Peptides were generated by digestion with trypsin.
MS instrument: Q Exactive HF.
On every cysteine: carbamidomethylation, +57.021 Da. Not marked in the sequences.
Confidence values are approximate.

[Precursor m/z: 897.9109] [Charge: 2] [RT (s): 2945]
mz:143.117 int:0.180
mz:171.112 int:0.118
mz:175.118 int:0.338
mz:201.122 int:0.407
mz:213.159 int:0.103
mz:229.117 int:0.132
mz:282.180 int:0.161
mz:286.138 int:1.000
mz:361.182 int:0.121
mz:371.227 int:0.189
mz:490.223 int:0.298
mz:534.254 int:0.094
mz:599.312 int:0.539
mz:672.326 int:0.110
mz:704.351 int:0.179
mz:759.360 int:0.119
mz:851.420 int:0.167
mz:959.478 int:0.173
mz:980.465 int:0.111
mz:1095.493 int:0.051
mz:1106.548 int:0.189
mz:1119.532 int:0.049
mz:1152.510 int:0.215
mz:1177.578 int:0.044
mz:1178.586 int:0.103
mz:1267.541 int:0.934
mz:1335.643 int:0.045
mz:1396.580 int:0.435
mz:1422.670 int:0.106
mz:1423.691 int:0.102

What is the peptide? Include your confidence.
AVDLEN(deam)GN(deam)EFTIEADR [99%]

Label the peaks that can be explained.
{"143.117": "a(2)", "171.112": "b(2)", "175.118": "y(1)", "201.122": "DL-CO internal", "229.117": "DL internal", "286.138": "b(3)", "361.182": "y(3)", "490.223": "y(4)", "704.351": "y(6)", "851.420": "y(7)", "980.465": "y(8)", "1095.493": "y(9)", "1152.510": "y(10)", "1267.541": "y(11)", "1396.580": "y(12)"}

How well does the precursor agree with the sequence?
By calculation the m/z is 897.9051, which means an error of +6.5 ppm.

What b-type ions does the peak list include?
b2 and b3.